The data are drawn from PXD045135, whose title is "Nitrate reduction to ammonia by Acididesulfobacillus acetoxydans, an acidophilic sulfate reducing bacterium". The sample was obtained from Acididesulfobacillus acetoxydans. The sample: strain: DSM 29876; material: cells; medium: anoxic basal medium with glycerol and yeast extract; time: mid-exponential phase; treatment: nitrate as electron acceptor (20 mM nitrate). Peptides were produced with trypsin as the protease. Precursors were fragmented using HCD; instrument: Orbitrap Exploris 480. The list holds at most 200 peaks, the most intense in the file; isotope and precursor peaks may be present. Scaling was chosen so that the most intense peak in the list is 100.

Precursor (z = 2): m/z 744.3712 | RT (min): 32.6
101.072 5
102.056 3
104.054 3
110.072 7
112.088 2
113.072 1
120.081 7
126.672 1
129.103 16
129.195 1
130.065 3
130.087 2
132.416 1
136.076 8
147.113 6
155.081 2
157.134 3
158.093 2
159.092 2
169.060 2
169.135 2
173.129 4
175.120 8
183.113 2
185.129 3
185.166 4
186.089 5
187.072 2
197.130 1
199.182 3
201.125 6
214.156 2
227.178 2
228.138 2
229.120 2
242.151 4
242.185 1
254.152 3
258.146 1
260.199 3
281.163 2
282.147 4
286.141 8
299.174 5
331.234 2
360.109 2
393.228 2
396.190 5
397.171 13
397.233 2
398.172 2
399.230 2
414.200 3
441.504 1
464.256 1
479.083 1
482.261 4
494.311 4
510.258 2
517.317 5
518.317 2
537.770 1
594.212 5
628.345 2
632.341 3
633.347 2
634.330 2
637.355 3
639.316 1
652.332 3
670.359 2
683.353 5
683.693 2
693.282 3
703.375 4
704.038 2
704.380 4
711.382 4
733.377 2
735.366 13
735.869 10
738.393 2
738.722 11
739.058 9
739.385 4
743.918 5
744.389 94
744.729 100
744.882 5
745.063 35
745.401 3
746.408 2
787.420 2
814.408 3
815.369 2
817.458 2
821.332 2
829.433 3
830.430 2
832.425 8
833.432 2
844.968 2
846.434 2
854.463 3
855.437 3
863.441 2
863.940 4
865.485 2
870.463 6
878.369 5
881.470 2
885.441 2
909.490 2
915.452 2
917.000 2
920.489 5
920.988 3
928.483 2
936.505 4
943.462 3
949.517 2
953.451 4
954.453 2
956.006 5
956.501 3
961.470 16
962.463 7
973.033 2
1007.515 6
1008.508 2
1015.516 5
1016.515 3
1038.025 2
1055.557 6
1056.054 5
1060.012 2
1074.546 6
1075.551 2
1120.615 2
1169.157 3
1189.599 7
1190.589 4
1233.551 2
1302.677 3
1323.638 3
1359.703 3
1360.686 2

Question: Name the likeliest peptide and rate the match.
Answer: QGLDIEEADWALK, probability 0.90

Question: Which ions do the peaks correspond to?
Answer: y1 147.113, y2 260.199, y3 331.234, y4 517.317, y5 632.341, y6 703.375, y7 832.425, y8 961.470, y9 1074.546, y10 1189.599, y11 1302.677, y12 1359.703, b2 186.089, b3 299.174, b4 414.200, y1-H2O 129.103, y1-NH3 130.087, y7-H2O 814.408, y8-H2O 943.462, b2-NH3 169.060, b3-H2O 281.163, b3-NH3 282.147, b4-H2O 396.190, b4-NH3 397.171, b5-NH3 510.258, b12-H2O 1323.638, a1 101.072, a2 158.093, prec-H2O^2+ 735.366, internal-GLD 286.141, imm E 102.056, imm W 159.092, b4-NH3 M+1 398.172, y4 M+1 518.317, y5 M+1 633.347, prec-H2O^2+ M+1 735.869, y7 M+1 833.432, y9 M+1 1075.551